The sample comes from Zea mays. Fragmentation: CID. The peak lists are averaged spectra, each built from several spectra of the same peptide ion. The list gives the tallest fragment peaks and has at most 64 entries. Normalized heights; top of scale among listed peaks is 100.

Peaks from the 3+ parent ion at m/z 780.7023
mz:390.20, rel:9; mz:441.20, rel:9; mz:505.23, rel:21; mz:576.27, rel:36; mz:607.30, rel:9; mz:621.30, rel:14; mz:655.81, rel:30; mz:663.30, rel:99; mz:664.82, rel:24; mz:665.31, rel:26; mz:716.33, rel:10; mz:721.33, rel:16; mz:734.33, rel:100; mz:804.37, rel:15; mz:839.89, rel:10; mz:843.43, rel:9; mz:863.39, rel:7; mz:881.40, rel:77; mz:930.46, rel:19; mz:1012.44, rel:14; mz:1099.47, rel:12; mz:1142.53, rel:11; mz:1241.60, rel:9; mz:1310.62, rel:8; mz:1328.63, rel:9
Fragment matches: y3+ 390.20 | y4+ 505.23 | y5+ 576.27 | y6+ 663.30 | y7+ 734.33 | y8+ 881.40 | y8++ 441.20 | y9+ 1012.44 | y10+ 1099.47 | b8+ 843.43 | b9+ 930.46 | b11+ 1142.53 | b12+ 1241.60 | b12++ 621.30 | b13+ 1328.63 | b13++ 664.82 | y7-H2O+ 716.33 | y8-H2O+ 863.39 | b13-H2O+ 1310.62 | b13-H2O++ 655.81 | b14-H2O++ 721.33 | b13++ iso1 665.31
Call: GAITSIHYSPDVSMFASADTNR (very high, 99%)
Modifications: none
Molecular formula: C100H154N28O35S
Theoretical neutral mass: 2339.0852 Da
Share of listed intensity explained: 94%
Bond coverage: 11 of 21